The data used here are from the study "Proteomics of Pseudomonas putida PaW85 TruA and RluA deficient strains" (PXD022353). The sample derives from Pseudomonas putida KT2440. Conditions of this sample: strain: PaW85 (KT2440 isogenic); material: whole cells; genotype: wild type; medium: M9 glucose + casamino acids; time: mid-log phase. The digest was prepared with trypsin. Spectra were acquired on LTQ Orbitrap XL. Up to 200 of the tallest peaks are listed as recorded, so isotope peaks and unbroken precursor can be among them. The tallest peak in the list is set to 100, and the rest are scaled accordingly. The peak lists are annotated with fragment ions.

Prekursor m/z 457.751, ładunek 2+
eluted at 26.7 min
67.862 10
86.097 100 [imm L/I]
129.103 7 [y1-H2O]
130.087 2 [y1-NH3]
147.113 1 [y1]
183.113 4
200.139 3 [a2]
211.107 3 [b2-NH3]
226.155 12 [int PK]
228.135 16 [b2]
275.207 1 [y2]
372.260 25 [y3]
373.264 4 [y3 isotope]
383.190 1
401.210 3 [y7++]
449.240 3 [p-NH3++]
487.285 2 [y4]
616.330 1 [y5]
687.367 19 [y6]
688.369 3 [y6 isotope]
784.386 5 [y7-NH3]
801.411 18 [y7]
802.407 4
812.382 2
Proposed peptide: INAEDPKK [0.99]
Molecular formula: C39H67N11O14
Calculated mass: 913.4869 Da
Bond coverage: 7 of 7
Protein match: Biotin carboxylase (accC, Q88QD6)
Species: Pseudomonas putida
Observed mass: 913.487 Da